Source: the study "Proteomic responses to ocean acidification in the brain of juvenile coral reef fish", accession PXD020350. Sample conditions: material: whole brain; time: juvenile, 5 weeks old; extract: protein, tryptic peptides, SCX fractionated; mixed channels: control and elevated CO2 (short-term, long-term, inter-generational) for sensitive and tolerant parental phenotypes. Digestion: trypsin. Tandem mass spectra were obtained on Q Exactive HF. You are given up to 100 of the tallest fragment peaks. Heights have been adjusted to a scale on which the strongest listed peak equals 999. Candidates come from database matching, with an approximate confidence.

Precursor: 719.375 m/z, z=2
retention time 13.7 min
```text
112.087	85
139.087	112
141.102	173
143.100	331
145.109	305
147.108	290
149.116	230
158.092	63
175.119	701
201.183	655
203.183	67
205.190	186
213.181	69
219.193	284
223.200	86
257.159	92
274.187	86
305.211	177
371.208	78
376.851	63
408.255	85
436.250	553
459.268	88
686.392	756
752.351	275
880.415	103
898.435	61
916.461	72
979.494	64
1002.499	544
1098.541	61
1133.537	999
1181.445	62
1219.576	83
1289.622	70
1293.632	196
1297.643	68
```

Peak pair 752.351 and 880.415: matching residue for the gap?
The step is 128.064; glutamine (Q) has residue mass 128.059 and matches it.

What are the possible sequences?
[iTRAQ8plex]-MSNDQVANVR
Estimated probability: 0.99

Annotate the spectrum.
y1+ 175.119; y2+ 274.187; y4+ 459.268; y6+ 686.392; y9+ 1002.499; b1+ 436.250; b4+ 752.351; b5+ 880.415; b6+ 979.494; y1-NH3+ 158.092; y2-NH3+ 257.159; y3-NH3+ 371.208; y8-NH3+ 898.435; a1+ 408.255; R-NH3 immonium 112.087; tag ion 305.211

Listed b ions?
b1, b4, b5 and b6.

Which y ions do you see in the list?
y1, y2, y4, y6 and y9.